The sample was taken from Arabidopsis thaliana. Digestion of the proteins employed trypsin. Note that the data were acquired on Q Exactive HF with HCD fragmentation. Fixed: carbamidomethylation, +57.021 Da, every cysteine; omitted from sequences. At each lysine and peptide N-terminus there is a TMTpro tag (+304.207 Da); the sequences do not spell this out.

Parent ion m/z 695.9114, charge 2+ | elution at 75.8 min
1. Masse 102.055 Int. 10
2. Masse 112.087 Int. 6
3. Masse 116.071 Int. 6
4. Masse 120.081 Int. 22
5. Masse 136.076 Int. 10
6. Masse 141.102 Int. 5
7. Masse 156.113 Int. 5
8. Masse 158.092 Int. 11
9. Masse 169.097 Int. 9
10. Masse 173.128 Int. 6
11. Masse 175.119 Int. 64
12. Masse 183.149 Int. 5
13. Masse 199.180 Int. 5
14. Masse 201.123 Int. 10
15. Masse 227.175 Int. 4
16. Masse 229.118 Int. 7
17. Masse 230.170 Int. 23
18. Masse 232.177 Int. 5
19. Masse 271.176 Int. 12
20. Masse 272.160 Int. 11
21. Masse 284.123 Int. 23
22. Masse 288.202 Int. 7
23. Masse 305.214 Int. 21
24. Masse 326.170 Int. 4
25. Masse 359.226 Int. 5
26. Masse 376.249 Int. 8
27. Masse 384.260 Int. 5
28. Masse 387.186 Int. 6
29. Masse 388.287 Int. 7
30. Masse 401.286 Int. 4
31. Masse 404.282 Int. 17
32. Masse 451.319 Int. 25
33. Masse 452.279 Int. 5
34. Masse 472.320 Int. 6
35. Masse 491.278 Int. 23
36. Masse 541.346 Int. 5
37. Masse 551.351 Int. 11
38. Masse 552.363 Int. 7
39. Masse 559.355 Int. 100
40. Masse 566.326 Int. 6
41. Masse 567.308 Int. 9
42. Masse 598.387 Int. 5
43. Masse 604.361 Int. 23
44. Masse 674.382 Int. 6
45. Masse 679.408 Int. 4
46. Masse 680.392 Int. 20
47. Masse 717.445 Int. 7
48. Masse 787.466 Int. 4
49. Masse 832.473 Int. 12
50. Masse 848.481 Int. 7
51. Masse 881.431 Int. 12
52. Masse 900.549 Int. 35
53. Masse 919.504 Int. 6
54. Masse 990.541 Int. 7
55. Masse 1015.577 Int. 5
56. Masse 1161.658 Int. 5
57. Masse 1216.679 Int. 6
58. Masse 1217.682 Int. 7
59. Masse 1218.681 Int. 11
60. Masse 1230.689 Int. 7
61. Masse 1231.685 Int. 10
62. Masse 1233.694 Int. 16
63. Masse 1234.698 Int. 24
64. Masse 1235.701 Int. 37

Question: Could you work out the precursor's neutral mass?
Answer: 1389.808 Da = 2 × (m/z − 1.00728).

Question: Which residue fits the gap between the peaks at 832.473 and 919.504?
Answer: Difference 87.031, in line with serine (S) (residue mass 87.032).

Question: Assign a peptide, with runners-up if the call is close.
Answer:
1) ADILDSALLR: 99%

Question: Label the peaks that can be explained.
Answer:
m/z 112.087: Imm-R-NH3
m/z 158.092: y1-NH3
m/z 175.119: y1
m/z 199.180: internal IL-CO
m/z 201.123: internal DI-CO
m/z 227.175: internal IL
m/z 229.118: internal DI
m/z 271.176: y2-NH3
m/z 272.160: internal SAL
m/z 288.202: y2
m/z 305.214: tag ion
m/z 376.249: b1
m/z 384.260: y3-NH3
m/z 387.186: internal LDSA
m/z 401.286: y3
m/z 472.320: y4
m/z 491.278: b2
m/z 541.346: y5-H2O
m/z 559.355: y5
m/z 604.361: b3
m/z 674.382: y6
m/z 717.445: b4
m/z 787.466: y7
m/z 832.473: b5
m/z 900.549: y8
m/z 919.504: b6
m/z 990.541: b7
m/z 1015.577: y9

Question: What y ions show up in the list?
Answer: y1, y2, y3, y4, y5, y6, y7, y8 and y9.

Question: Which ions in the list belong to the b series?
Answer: b1, b2, b3, b4, b5, b6 and b7.